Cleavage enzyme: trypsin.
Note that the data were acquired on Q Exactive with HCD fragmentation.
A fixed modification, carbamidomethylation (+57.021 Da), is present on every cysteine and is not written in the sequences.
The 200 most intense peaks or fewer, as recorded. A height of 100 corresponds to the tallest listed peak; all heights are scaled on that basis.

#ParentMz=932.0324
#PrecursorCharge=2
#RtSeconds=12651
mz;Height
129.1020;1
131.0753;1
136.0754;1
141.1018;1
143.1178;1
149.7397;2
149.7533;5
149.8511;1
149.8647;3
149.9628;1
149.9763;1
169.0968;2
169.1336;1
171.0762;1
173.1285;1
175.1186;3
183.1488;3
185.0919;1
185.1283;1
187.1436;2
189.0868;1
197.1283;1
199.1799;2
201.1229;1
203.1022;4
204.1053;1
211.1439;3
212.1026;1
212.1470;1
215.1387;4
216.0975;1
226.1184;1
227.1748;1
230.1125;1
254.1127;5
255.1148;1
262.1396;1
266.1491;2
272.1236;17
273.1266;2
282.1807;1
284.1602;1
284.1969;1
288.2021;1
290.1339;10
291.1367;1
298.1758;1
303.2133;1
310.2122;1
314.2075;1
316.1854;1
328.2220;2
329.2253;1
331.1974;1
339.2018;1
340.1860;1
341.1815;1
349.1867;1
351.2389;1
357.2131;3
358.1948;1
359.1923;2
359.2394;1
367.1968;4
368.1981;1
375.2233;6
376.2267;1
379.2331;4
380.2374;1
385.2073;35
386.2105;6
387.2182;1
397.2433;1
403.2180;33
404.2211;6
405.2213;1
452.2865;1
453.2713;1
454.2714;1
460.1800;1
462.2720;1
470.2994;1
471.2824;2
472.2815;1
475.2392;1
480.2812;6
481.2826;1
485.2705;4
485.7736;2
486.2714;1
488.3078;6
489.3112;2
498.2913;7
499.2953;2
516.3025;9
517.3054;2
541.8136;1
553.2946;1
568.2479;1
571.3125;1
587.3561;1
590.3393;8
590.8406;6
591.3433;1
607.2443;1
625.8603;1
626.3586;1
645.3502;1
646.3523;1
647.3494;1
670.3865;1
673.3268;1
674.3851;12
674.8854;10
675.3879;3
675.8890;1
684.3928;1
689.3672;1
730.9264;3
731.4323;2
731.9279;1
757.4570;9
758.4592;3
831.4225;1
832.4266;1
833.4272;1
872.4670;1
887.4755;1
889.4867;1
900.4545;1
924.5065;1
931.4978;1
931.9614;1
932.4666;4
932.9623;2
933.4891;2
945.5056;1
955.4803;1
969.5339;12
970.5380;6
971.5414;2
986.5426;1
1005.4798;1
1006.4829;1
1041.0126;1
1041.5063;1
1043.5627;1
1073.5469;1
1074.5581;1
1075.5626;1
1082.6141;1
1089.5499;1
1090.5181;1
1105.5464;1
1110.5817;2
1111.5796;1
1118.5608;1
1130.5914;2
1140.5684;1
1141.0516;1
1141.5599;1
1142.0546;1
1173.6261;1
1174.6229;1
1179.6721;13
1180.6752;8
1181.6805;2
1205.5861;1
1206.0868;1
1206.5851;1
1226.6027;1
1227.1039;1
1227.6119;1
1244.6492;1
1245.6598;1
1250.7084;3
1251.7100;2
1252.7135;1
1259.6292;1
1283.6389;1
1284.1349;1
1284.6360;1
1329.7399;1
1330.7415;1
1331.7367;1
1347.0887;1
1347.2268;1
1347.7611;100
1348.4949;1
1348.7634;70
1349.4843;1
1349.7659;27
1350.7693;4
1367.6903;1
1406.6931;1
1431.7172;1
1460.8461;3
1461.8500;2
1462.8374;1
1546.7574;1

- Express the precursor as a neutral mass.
  That works out to 1862.050 Da: (m/z − 1.00728) × 2.

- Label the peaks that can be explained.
  1347.7611 (y13), 1348.7634 (y13 M+1), 385.2073 (b4-H2O), 403.2180 (b4), 1349.7659 (y13 M+2), 272.1236 (b3-H2O), 1179.6721 (y11), 969.5339 (y9), 674.3851 (y13^2+), 674.8854 (y13^2+ M+1), 290.1339 (b3), 757.4570 (y7), 516.3025 (b5), 1180.6752 (y11 M+1), 590.3393 (y11^2+), 498.2913 (b5-H2O), 375.2233 (a4), 386.2105 (b4-H2O M+1), 970.5380 (y9 M+1), 590.8406 (y11^2+ M+1), 404.2211 (b4 M+1), 488.3078 (a5), 203.1022 (internal-TT), 485.2705 (y9^2+), 215.1387 (internal-TL), 379.2331 (internal-IPAP), 1350.7693 (y13 M+3), 675.3879 (y13^2+ M+2), 211.1439 (internal-IP), 730.9264 (y14^2+), 1460.8461 (y14), 758.4592 (y7 M+1), 183.1488 (internal-IP-CO), 175.1186 (y1), 1250.7084 (y12), 169.0968 (internal-PA), 328.2220 (internal-TLI), 731.4323 (y14^2+ M+1), 1181.6805 (y11 M+2), 1461.8500 (y14 M+1), 199.1799 (internal-LI-CO), 187.1436 (internal-TL-CO), 266.1491 (internal-PAP), 273.1266 (b3-H2O M+1), 517.3054 (b5 M+1), 499.2953 (b5-H2O M+1), 485.7736 (y9^2+ M+1), 489.3112 (a5 M+1), 971.5414 (y9 M+2), 1251.7100 (y12 M+1), 591.3433 (y11^2+ M+2), 359.2394 (y3), 141.1018 (internal-PA-CO), 227.1748 (internal-LI), 1330.7415 (y13-NH3), 625.8603 (y12^2+), 298.1758 (internal-TTL-H2O), 291.1367 (b3 M+1), 171.0762 (b2-H2O), 197.1283 (internal-TL-H2O), 376.2267 (a4 M+1), 626.3586 (y12^2+ M+1), 316.1854 (internal-TTL), 405.2213 (b4 M+2), 684.3928 (b7), 310.2122 (internal-TLI-H2O), 587.3561 (y5), 1252.7135 (y12 M+2), 185.0919 (internal-TT-H2O), 1329.7399 (y13-H2O), 1082.6141 (y10), 731.9279 (y14^2+ M+2), 189.0868 (b2), 380.2374 (internal-IPAP M+1), 486.2714 (y9^2+ M+2), 282.1807 (internal-IPA), 204.1053 (internal-TT M+1), 185.1283 (internal-AI), 541.8136 (y10^2+), 1331.7367 (y13-NH3 M+1), 675.8890 (y13^2+ M+3), 262.1396 (a3), 288.2021 (y2), 329.2253 (internal-TLI M+1), 212.1470 (internal-IP M+1)

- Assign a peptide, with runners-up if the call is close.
  STTLIPAPLPDGIVEAIR
Confidence: confident, 99%
Other contenders: nothing close

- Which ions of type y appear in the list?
  y1, y2, y3, y5, y7, y9, y10, y11, y12, y13 and y14.

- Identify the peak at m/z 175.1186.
  The peak at m/z 175.1186 is assigned to y1, which represents the last residue (R), charge 1+.